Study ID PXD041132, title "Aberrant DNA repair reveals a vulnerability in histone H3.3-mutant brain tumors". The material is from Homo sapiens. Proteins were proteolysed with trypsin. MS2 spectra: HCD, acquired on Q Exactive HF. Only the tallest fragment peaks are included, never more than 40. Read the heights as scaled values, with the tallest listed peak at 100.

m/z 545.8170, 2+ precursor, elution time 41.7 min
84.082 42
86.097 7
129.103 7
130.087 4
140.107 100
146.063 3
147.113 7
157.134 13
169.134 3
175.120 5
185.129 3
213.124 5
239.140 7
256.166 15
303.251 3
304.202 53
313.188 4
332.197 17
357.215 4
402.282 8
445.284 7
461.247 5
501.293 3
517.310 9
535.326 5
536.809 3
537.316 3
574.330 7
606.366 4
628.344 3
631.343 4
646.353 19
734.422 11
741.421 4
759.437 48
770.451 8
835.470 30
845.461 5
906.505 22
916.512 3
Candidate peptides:
* K(prop)FIEDRVK, 0.90
Theoretical neutral mass: 1089.6182 Da | Mass error: +1.1 ppm | Share of listed intensity explained: 55% | Cleavages seen: 7 of 7 | Species: Homo sapiens
Assigned peaks: 304.202 is a2; 759.437 is y6; 84.082 is imm K-NH3; 906.505 is y7; 646.353 is y5; 332.197 is b2; 157.134 is a1; 517.310 is y4; 402.282 is y3; 129.103 is y1-H2O; 86.097 is imm L/I; 574.330 is b4; 147.113 is y1; 445.284 is b3; 845.461 is b6; 741.421 is y6-H2O; 130.087 is y1-NH3; 536.809 is parent-H2O^2; 628.344 is y5-H2O